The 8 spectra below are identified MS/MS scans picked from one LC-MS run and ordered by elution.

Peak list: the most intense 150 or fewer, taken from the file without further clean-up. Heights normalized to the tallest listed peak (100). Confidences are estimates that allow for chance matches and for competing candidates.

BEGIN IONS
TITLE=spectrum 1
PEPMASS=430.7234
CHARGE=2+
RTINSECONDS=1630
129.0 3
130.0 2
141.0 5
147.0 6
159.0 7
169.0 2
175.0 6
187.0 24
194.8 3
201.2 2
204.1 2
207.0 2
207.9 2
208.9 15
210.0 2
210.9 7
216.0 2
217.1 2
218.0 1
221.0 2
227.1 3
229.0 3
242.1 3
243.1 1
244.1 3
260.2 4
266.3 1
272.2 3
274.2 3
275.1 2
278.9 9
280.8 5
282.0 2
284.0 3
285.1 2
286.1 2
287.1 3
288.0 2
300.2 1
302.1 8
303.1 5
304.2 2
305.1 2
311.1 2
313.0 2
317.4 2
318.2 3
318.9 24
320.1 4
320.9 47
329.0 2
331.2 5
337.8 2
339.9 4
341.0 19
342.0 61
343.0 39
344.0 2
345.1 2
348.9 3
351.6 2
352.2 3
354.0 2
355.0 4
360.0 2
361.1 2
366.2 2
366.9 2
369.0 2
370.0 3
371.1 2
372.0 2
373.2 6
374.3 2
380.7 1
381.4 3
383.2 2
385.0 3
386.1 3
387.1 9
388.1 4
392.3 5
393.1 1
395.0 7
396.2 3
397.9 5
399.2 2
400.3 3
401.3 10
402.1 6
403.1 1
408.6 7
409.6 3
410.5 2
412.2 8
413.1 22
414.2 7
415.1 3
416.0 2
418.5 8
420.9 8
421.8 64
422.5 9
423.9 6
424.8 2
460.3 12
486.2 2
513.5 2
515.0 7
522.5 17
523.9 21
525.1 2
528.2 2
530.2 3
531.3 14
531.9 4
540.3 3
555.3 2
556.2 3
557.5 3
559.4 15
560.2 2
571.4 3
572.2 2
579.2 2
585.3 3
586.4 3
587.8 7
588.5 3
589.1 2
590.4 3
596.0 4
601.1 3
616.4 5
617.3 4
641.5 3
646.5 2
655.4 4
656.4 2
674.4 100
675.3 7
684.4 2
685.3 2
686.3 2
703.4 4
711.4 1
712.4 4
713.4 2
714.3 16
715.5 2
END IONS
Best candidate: GEDVEAIK
Probability: 99%
Modifications: none; Share of listed intensity explained: 30%; Protein: Chaperone protein DnaK (dnaK, A0A1E7YMD0); Organism: Acidithiobacillus caldus
Ion assignments: 147.0: y1 | 159.0: a2 | 187.0: b2 | 260.2: y2 | 302.1: b3 | 331.2: y3 | 401.3: b4 | 421.8: precursor-H2O++ | 460.3: y4 | 530.2: b5 | 559.4: y5 | 560.2: y5 13C | 674.4: y6 | 675.3: y6 13C | 714.3: b7 | 715.5: b7 13C

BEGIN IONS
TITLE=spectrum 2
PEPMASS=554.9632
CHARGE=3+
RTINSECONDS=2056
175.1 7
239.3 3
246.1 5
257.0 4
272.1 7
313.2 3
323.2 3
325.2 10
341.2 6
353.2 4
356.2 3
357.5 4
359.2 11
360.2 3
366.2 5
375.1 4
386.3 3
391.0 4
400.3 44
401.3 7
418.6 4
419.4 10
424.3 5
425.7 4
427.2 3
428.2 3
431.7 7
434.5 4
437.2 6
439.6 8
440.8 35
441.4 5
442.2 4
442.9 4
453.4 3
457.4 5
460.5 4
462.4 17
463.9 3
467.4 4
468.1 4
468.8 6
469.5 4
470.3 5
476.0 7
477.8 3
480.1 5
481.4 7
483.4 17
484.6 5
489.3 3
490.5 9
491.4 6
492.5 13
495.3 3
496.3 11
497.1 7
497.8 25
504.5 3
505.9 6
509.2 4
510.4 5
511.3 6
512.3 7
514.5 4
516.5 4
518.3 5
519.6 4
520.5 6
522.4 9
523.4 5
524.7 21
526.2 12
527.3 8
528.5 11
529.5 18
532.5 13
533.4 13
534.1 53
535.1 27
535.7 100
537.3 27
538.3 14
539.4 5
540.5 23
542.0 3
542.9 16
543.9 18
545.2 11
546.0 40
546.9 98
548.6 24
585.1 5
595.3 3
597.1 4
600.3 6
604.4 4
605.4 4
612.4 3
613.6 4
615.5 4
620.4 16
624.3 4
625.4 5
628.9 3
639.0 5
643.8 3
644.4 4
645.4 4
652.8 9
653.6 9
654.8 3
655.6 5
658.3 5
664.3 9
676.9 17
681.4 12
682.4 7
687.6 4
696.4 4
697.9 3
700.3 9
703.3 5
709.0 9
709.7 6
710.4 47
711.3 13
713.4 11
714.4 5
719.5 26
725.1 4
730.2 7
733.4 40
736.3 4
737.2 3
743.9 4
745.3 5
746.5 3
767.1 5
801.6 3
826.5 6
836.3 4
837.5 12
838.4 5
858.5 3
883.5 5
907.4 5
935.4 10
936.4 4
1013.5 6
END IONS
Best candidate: GGREAEIIGVGQHPSR
Probability: 90%
Modifications: none; Share of listed intensity explained: 13%; Protein: Cell division protein FtsA (ftsA, A0A1E7YTM9); Organism: Acidithiobacillus caldus
Ion assignments: 175.1: y1 | 359.2: y3 | 360.2: y3 13C | 400.3: b4 | 401.3: b4 13C | 419.4: y8++ | 496.3: y4 | 532.5: y10++ | 600.3: b6 | 624.3: y5 | 652.8: b13++ | 664.3: y6-NH3 | 681.4: y6 | 713.4: b7 | 714.4: b7 13C | 826.5: b8 | 837.5: y8 | 838.4: y8 13C | 883.5: b9

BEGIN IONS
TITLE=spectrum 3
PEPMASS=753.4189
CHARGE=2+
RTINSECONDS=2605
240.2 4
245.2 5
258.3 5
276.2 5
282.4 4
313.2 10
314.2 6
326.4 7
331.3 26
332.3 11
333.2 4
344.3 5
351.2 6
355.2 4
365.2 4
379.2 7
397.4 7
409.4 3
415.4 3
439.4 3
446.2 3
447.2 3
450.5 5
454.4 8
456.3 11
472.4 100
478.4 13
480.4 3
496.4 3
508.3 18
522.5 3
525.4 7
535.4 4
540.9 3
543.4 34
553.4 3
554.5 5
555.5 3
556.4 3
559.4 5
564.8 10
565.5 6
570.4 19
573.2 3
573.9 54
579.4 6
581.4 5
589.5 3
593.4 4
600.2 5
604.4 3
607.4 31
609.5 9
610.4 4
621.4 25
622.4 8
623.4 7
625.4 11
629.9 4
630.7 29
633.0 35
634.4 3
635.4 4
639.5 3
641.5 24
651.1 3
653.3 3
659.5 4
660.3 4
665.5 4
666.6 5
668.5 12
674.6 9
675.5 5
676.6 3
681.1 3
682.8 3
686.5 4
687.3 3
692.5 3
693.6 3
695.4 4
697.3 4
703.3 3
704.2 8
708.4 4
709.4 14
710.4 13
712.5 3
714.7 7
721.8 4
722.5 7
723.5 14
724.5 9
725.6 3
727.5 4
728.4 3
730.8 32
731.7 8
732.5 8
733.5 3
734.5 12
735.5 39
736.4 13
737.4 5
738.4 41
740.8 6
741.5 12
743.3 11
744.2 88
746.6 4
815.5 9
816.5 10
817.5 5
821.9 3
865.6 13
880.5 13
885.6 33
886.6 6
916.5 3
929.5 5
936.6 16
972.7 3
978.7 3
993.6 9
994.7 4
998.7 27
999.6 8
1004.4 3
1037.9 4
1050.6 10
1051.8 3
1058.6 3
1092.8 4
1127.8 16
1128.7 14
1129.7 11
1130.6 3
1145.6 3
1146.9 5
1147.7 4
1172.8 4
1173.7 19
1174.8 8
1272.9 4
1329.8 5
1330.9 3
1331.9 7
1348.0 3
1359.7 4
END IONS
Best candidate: VAAHEIMIANPAIR
Probability: 99%
Modifications: none; Share of listed intensity explained: 30%; Protein: Twitching motility protein PilT (BAE27_15855, A0A1E7YRY7); Organism: Acidithiobacillus caldus
Ion assignments: 379.2: b4 | 439.4: y4-NH3 | 456.3: y4 | 480.4: a5 | 508.3: b5 | 553.4: y5-NH3 | 570.4: y5 | 593.4: a6 | 621.4: b6 | 622.4: b6 13C | 633.0: y11++ | 641.5: y6 | 668.5: y12++ | 704.2: y13++ | 734.5: b7-H2O | 744.2: precursor-H2O++ | 865.6: b8 | 885.6: y8 | 886.6: y8 13C | 936.6: b9 | 998.7: y9 | 999.6: y9 13C | 1050.6: b10 | 1051.8: b10 13C | 1127.8: y10 | 1128.7: y10 13C

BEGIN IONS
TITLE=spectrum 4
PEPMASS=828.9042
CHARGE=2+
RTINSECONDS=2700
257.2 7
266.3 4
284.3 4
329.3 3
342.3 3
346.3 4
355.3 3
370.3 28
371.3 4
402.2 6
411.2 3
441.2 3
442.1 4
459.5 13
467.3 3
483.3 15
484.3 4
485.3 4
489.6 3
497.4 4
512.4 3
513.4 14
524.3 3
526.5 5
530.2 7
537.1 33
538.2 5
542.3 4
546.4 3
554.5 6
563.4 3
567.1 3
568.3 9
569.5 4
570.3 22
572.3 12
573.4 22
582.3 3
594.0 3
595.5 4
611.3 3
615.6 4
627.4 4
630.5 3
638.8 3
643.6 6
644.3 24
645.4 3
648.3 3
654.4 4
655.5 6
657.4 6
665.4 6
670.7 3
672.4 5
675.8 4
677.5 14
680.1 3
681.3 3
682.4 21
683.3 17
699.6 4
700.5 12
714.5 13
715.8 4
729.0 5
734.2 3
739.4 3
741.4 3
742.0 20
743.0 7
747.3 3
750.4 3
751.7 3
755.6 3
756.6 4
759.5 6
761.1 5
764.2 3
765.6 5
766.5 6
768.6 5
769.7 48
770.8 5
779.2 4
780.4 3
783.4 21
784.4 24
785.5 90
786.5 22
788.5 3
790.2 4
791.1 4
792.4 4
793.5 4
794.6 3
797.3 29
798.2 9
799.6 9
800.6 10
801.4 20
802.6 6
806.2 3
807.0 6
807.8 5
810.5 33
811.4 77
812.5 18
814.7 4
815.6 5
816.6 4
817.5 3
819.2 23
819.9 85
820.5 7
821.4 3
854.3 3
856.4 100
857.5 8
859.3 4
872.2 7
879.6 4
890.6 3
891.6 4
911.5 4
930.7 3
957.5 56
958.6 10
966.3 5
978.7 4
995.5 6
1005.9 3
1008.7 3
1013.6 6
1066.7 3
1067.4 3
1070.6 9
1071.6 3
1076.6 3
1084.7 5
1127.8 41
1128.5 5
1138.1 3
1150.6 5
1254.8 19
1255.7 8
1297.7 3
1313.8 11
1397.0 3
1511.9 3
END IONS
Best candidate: QSGAWGLTPDAPEATR
Probability: 99%
Modifications: none; Share of listed intensity explained: 36%; Protein: Formate dehydrogenase (BAE30_07345, A0A1E7YWK7); Organism: Acidithiobacillus caldus
Ion assignments: 513.4: b5-NH3 | 530.2: b5 | 570.3: b6-NH3 | 573.4: y5 | 627.4: y6-NH3 | 644.3: y6 | 645.4: y6 13C | 672.4: a7 | 682.4: b7-H2O | 700.5: b7 | 741.4: y7-H2O | 759.5: y7 | 783.4: b8-H2O | 784.4: b8-NH3 | 801.4: b8 | 802.6: b8 13C | 819.9: precursor-H2O++ | 856.4: y8 | 857.5: y8 13C | 957.5: y9 | 958.6: y9 13C | 995.5: b10-H2O | 1070.6: y10 | 1071.6: y10 13C | 1127.8: y11 | 1313.8: y12

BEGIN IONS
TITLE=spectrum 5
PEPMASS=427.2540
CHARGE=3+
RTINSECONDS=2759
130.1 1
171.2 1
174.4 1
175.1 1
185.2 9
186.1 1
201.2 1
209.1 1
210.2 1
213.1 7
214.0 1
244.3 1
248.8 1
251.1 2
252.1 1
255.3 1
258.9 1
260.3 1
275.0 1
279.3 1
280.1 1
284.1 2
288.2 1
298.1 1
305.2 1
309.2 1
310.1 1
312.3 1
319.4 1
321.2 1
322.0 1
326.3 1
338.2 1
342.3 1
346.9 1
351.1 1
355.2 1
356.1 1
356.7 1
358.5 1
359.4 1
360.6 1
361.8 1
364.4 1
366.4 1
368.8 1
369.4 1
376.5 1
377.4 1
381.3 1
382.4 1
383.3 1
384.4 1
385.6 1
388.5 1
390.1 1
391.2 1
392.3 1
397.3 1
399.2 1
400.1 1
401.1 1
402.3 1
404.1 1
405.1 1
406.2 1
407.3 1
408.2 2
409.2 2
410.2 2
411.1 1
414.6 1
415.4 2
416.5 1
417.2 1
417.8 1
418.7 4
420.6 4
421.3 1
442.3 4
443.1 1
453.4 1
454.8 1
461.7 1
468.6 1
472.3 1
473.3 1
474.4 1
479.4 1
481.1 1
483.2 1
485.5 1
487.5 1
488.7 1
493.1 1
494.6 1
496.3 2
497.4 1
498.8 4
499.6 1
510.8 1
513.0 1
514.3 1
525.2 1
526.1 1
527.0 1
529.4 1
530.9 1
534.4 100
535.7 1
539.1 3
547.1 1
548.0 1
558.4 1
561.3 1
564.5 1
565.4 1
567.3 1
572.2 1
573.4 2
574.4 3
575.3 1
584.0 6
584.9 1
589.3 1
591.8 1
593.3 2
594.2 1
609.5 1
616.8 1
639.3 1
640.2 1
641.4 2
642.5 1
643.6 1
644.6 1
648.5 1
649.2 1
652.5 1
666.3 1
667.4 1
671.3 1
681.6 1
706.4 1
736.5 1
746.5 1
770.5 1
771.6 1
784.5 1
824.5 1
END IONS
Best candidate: LVALIEPHYPK
Probability: 99%
Modifications: none; Share of listed intensity explained: 55%; Protein: Transposase (BAE27_11805, A0A1E7YKK0); Organism: Acidithiobacillus caldus
Ion assignments: 185.2: a2 | 213.1: b2 | 442.3: y7++ | 498.8: y8++ | 534.4: y9++ | 584.0: y10++ | 641.4: y5 | 642.5: y5 13C

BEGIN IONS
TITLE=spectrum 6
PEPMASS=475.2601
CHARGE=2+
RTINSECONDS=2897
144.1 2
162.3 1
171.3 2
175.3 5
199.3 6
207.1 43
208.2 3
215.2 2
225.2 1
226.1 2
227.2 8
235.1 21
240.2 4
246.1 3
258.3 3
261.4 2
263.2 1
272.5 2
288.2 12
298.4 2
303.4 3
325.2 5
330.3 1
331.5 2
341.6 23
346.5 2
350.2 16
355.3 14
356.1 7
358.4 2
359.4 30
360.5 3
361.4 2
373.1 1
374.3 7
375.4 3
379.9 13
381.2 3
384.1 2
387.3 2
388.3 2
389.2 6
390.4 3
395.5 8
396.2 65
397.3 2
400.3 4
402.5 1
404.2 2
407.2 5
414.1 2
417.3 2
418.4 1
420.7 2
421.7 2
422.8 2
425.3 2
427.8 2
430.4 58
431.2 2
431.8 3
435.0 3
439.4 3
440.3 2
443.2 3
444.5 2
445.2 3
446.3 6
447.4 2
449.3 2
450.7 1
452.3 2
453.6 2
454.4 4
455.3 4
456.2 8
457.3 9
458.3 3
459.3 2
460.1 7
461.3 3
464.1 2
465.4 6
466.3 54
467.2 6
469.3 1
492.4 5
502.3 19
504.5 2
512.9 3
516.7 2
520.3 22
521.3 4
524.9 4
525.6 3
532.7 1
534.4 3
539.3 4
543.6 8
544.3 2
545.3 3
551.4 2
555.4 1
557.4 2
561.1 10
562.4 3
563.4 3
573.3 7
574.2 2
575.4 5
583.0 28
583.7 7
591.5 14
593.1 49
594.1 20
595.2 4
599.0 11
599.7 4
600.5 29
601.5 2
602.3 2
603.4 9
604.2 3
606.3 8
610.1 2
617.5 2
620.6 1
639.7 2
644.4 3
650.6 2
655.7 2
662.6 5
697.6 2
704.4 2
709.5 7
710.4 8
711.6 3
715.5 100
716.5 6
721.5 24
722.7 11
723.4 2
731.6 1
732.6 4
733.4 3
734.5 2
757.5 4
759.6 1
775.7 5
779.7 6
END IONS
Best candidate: SFDGLAALR
Probability: 99%
Modifications: none; Share of listed intensity explained: 42%; Protein: Uncharacterized protein (BAE27_03725, A0A1E7YPW4); Organism: Acidithiobacillus caldus
Ion assignments: 175.3: y1 | 207.1: a2 | 235.1: b2 | 288.2: y2 | 350.2: b3 | 359.4: y3 | 360.5: y3 13C | 389.2: b4-H2O | 407.2: b4 | 430.4: y4 | 431.2: y4 13C | 466.3: precursor-H2O++ | 502.3: b5-H2O | 520.3: b5 | 521.3: b5 13C | 543.6: y5 | 573.3: b6-H2O | 574.2: b6-H2O 13C | 600.5: y6 | 601.5: y6 13C | 644.4: b7-H2O | 715.5: y7 | 716.5: y7 13C | 757.5: b8-H2O

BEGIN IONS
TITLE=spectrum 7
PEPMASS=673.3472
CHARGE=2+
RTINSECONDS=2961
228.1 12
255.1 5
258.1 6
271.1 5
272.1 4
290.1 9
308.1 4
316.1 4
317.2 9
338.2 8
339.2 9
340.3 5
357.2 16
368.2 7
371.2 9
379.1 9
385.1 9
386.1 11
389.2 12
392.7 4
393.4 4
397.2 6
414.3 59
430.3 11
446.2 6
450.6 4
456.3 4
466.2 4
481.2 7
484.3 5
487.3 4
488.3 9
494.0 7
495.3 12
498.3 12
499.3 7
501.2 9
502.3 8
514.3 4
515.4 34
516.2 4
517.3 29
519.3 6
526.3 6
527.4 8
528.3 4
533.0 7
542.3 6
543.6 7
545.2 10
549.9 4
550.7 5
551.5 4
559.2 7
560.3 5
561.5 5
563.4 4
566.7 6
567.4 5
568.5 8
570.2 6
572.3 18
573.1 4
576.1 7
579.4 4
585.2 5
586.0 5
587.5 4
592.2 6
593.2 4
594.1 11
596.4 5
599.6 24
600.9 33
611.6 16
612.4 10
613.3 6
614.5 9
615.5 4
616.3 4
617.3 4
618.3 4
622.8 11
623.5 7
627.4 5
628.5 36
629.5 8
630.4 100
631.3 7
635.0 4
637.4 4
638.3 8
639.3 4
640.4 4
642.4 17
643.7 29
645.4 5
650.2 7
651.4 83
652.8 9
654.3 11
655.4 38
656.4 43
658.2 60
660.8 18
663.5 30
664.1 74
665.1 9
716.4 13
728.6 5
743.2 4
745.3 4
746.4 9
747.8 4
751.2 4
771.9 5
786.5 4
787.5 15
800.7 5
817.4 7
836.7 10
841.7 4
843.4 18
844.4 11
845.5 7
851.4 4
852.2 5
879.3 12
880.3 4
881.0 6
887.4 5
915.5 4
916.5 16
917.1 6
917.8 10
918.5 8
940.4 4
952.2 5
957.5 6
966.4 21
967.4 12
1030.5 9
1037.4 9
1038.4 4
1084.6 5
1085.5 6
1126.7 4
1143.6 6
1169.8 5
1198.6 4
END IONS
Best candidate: AMLNEADLVVDR
Probability: 99%
Modifications: none; Share of listed intensity explained: 20%; Protein: FAD-linked oxidase (BAE27_12315, A0A1E7YK78); Organism: Acidithiobacillus caldus
Ion assignments: 290.1: y2 | 316.1: b3 | 371.2: y3-H2O | 389.2: y3 | 430.3: b4 | 488.3: y4 | 542.3: b5-NH3 | 559.2: b5 | 572.3: y10++ | 630.4: b6 | 631.3: b6 13C | 664.1: precursor-H2O++ | 716.4: y6 | 745.3: b7 | 787.5: y7 | 916.5: y8 | 940.4: b9-NH3 | 957.5: b9 | 1030.5: y9

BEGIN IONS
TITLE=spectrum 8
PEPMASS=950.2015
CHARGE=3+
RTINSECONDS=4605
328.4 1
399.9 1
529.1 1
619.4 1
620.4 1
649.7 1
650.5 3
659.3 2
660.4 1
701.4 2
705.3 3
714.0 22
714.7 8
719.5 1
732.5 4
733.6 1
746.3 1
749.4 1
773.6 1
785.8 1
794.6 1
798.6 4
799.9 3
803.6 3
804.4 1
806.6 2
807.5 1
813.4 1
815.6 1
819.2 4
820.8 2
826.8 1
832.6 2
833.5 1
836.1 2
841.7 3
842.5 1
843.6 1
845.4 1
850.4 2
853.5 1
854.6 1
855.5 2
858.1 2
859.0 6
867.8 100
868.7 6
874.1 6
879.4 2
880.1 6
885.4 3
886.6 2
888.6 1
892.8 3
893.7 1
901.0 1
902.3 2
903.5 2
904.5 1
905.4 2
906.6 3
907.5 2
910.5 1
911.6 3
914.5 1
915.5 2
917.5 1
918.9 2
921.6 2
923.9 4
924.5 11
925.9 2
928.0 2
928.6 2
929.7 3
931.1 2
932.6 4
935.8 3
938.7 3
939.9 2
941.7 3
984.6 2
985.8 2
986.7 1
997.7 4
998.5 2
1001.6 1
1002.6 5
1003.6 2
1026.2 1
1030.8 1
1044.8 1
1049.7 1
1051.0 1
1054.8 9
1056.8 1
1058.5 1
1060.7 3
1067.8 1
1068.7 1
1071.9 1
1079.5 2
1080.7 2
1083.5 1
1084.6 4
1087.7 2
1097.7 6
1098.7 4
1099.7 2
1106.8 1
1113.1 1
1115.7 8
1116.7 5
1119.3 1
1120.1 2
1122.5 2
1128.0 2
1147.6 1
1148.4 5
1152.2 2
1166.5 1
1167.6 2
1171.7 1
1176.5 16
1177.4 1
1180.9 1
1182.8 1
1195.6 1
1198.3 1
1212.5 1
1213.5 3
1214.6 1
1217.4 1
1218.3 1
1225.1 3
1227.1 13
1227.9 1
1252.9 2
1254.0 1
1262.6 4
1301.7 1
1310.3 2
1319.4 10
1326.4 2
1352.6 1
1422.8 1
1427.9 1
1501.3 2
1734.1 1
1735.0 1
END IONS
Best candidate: LVLATGGENFIPPIPGTDLHGVFSIRK
Probability: 99%
Modifications: none; Share of listed intensity explained: 45%
Ion assignments: 650.5: y5 | 714.0: y13++ | 732.5: y6-NH3 | 733.6: y6-NH3 13C | 819.2: y15++ | 867.8: y16++ | 924.5: y17++ | 997.7: y18++ | 1002.6: b10 | 1003.6: b10 13C | 1054.8: y19++ | 1097.7: b11-H2O | 1098.7: b11-H2O 13C | 1115.7: b11 | 1116.7: b11 13C | 1176.5: y22++ | 1227.1: y23++

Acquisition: Organism of origin: Acidithiobacillus caldus. Sample details: strain: DSM 8584; genome: GCF_000175575.2; setting: axenic continuous culture, 38 °C; medium: Mackintosh basal salt medium with 5 mM potassium tetrathionate, pH 2.0. The proteins were cleaved with trypsin. MS2 spectra: CID, acquired on LTQ Orbitrap Elite. Low-resolution MS/MS; allow 0.5 m/z on fragment masses.